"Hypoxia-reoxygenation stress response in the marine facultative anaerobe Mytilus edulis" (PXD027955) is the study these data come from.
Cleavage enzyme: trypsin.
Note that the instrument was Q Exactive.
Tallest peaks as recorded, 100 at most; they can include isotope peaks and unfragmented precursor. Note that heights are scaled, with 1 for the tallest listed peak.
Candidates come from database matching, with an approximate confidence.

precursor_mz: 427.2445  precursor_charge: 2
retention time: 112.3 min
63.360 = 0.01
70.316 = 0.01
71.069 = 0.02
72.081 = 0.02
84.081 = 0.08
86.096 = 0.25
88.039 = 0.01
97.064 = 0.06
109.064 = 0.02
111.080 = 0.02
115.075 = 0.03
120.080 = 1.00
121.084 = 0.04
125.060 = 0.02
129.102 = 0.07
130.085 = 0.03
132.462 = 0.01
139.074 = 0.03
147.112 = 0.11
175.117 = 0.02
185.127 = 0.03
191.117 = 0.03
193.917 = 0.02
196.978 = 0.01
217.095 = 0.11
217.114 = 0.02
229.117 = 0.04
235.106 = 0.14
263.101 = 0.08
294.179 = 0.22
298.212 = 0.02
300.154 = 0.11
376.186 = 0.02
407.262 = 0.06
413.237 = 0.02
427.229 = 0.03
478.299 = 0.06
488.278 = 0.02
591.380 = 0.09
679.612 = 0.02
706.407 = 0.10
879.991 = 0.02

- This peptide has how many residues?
  Residue count: 7.

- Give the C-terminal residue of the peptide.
  The residue is lysine (K).

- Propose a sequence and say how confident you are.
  {"FDLAIFK": 0.99}

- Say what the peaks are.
  - imm(K-17), 84.081
- imm(L/I), 86.096
- imm(D), 88.039
- imm(F), 120.080
- imm(F) 13C, 121.084
- y1-18, 129.102
- y1-17, 130.085
- y1, 147.112
- internal LA, 185.127
- internal DL, 229.117
- a2, 235.106
- b2, 263.101
- y2, 294.179
- internal LAI, 298.212
- internal DLA, 300.154
- b3, 376.186
- y3, 407.262
- internal DLAI, 413.237
- y4, 478.299
- y5, 591.380
- y6, 706.407

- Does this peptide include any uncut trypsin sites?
  No, none.

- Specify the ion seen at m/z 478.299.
  Identity of m/z 478.299: y4 - the last 4 residues (AIFK), charge 1+.

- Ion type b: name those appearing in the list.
  b2 and b3.